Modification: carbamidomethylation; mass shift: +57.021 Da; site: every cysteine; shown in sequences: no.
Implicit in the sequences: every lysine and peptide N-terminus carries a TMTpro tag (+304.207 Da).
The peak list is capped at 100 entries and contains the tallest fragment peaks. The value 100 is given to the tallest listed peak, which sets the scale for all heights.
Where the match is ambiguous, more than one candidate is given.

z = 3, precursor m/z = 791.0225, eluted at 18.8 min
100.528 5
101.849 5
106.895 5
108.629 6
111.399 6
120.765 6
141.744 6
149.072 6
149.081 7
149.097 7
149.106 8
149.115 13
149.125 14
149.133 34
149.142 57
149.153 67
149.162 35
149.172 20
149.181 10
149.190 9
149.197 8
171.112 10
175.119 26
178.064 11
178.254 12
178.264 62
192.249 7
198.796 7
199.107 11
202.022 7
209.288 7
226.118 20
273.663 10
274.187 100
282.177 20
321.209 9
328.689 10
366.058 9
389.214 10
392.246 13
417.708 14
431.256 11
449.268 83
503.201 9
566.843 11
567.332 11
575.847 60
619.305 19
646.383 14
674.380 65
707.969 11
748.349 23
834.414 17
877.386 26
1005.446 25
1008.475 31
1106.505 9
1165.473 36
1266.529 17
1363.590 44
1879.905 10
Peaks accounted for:
y1+ +R	175.119
y2+ +V	274.187
y3+ +D	389.214
y5+ +TE	619.305
y6+ +E	748.349
y7+ +E	877.386
y8+ +Q	1005.446
y9+ +C	1165.473
y10+ +T	1266.529
y11+ +P	1363.590
b1+ +S	392.246
b2+ +G	449.268
b4+ +PQ	674.380
b5+ +C	834.414
b7+ +SS	1008.475
b2-H2O+	431.256
a4+	646.383
PT-CO internal	171.112
PT internal	199.107
PQ internal	226.118
Matches:
1. SGPQCSSPTCQEETEDVR - 99%
PTMs: only the fixed ones
Elemental formula: C87[13C]7H152N26[15N]2O39S2
Monoisotopic mass: 2370.0388 Da
Cleavages seen: 14 of 17
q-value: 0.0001
Protein match: Palmdelphin (Palmd, Q9JHU2)
Residues: 379-396
Species: Mus musculus
Observed mass: 2370.046 Da
Order taken from the database: P3-Q4, T14-E15

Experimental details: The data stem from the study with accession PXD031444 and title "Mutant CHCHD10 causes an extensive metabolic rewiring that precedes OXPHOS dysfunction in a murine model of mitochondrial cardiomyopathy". Origin (species): Mus musculus. Sample conditions: material: heart. The digestion used trypsin. MS instrument: Orbitrap Fusion Lumos | fragmentation: HCD.